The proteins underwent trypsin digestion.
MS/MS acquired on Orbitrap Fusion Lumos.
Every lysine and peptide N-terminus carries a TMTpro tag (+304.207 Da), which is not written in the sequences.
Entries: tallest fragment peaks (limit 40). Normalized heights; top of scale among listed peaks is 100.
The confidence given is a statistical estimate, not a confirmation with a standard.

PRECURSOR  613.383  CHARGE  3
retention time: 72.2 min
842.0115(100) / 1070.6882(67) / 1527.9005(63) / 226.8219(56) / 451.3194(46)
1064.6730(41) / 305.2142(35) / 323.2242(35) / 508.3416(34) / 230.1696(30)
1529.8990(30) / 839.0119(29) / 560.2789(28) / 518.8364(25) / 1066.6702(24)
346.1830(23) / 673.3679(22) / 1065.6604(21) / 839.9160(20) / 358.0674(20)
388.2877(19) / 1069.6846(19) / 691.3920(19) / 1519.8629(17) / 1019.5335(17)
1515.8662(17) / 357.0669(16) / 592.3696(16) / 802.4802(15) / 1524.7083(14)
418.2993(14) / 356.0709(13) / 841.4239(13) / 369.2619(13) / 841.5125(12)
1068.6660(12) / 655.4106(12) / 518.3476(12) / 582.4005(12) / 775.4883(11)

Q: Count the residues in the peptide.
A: It contains 8 residues.

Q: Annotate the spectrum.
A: 451.3194: y1, 508.3416: y2, 655.4106: y3, 802.4802: y4, 369.2619: b1^2, 518.8364: b4^2, 592.3696: b5^2, 305.2142: tag ion

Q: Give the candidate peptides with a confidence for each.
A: KVAEFFGK
Confidence in the match: 95%
Alternatives: AVKEFFGK - 5%
More than one peptide fits the precursor and some of the fragments.

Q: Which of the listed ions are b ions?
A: b1, b4 and b5.

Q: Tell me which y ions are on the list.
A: y1, y2, y3 and y4.

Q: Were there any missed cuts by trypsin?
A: The chain stayed uncut after K1, which makes 1.